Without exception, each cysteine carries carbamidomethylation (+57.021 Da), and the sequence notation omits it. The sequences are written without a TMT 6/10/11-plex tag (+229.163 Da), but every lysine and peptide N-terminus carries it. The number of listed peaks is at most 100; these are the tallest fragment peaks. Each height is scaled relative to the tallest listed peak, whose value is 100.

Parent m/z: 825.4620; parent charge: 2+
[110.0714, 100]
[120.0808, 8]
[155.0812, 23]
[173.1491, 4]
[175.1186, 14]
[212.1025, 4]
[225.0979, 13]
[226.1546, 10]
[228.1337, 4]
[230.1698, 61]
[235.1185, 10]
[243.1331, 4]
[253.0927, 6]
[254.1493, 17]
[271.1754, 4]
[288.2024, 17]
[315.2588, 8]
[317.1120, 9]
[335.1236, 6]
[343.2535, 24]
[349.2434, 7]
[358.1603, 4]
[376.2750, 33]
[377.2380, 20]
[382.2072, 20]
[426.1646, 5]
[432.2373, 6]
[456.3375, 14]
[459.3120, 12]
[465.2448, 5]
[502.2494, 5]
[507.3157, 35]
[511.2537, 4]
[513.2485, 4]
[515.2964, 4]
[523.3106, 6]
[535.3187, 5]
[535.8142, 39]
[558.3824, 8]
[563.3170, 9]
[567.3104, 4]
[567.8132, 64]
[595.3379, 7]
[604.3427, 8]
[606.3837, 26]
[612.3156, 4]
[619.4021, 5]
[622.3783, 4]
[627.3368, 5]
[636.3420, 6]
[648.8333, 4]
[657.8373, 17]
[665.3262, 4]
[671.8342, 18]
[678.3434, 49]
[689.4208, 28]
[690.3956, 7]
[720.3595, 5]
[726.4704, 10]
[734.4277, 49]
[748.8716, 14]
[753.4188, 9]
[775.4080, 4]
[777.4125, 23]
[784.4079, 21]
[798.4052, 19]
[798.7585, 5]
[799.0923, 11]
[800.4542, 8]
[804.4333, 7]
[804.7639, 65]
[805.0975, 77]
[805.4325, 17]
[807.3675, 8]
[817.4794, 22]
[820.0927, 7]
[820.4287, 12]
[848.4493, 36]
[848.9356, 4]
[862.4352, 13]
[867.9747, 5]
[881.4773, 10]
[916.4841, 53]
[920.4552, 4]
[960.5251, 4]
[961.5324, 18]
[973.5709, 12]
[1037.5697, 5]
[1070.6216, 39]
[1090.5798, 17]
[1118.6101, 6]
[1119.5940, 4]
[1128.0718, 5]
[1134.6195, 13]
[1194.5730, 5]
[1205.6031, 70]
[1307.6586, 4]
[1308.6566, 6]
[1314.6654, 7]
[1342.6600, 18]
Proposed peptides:
1. LLYDPEASPFIR	0.90
Monoisotopic mass: 1648.9027 Da
Intensity explained: 18%
Cleavages seen: 7 of 11
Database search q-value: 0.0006
Neutral mass: 1648.909 Da
Order taken from the database: P5-E6, A7-F10
Annotation:
ion	m/z
y1 +R	175.12
y2 +I	288.20
y6	690.40
y8 +PE	916.48
y10 +YD	1194.57
y11 +L	1307.66
b1 +L	343.25
b2 +L	456.34
b3 +Y	619.40
b4 +D	734.43
b6 +PE	960.53
y2-17	271.18
y4-17	515.30
a1	315.26
F immonium	120.08
tag ion	230.17
y11 iso1	1308.66
Further peaks fit a co-eluting peptide: FWDVALEDHPGVQMVM[Oxidation]K/3 at m/z 826.10, with y1 376.28, y2 523.31, b2 563.32, y3 622.38, b3 678.34, y4 753.42, b4 777.41, b5 848.45, y5 881.48, b6 961.53, y7 1037.57, b7 1090.58, y8 1134.62, b8 1205.60, b9 1342.66

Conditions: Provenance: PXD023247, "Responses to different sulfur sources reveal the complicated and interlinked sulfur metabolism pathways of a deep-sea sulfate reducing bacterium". The sample material stems from Oceanidesulfovibrio marinus. The sample: run type: fraction series; strain: CS1; material: cells. Digestion protease: trypsin. How were the spectra acquired? On Q Exactive Plus, using HCD.